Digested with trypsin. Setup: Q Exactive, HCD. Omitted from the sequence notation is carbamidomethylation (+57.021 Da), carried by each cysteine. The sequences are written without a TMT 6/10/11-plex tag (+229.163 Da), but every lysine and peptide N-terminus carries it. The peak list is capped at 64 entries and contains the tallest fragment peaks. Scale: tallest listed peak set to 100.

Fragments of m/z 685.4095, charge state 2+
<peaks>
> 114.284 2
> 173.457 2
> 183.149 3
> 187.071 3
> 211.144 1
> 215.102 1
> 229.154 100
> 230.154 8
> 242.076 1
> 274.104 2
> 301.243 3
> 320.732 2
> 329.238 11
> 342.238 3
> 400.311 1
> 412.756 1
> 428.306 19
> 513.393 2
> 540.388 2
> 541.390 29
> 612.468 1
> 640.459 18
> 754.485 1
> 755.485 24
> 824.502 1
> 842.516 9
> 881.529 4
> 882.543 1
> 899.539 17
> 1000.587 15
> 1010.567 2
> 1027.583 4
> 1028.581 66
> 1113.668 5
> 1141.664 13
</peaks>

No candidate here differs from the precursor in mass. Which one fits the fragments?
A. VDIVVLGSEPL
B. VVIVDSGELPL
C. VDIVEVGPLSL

Choose B, VVIVDSGELPL.

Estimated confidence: confident, 99%
Peak labels:
| m/z | ion |
|---|---|
| 187.071 | internal GE |
| 211.144 | y2-H2O |
| 215.102 | internal VD |
| 229.154 | y2 |
| 274.104 | internal SGE |
| 301.243 | a1 |
| 329.238 | b1 |
| 342.238 | y3 |
| 400.311 | a2 |
| 428.306 | b2 |
| 513.393 | a3 |
| 541.390 | b3 |
| 640.459 | b4 |
| 755.485 | b5 |
| 824.502 | b6-H2O |
| 842.516 | b6 |
| 881.529 | b7-H2O |
| 899.539 | b7 |
| 1000.587 | a8 |
| 1010.567 | b8-H2O |
| 1028.581 | b8 |
| 1113.668 | a9 |
| 1141.664 | b9 |